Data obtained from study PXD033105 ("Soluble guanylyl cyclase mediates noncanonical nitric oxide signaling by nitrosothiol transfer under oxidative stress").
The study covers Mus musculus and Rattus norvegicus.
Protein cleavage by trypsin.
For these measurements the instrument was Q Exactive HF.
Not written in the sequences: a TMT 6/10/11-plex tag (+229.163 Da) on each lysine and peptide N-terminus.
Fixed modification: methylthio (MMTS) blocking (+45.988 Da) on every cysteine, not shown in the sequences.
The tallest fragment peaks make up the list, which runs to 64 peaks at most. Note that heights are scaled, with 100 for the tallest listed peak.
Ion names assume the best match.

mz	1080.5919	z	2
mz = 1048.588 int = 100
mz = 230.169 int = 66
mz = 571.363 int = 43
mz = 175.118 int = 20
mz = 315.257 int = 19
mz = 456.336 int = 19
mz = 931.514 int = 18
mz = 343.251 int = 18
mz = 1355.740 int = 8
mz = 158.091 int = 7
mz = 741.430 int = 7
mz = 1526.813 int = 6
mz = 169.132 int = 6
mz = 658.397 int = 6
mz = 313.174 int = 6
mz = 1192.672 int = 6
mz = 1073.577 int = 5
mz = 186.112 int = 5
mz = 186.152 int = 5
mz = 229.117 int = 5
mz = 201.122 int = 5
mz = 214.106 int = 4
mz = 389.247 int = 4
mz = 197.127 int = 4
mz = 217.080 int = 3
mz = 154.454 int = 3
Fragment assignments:
| m/z | ion |
|---|---|
| 158.09 | y1-NH3+ |
| 169.13 | int(PV-CO) |
| 175.12 | y1+ |
| 197.13 | int(PV) |
| 201.12 | int(LD-CO) |
| 229.12 | int(LD) |
| 230.17 | tag ion |
| 315.26 | a1+ |
| 343.25 | b1+ |
| 389.25 | y3+ |
| 456.34 | b2+ |
| 571.36 | b3+ |
| 658.40 | b4+ |
| 741.43 | b5-CH4SO+ |
| 931.51 | y8+ |
| 1048.59 | p-CH4SO++ |
| 1355.74 | y12+ |
ID: ILDSM(+15.99)PVLDSVLNETLR
How sure: 99%
Calculated monoisotopic mass: 2159.1711 Da | Matched intensity: 89% | Backbone bonds with an ion: 8 of 16 | Observed mass: 2159.169 Da | Residues the ladder does not order: P6-D9, S10-E14, T15-L16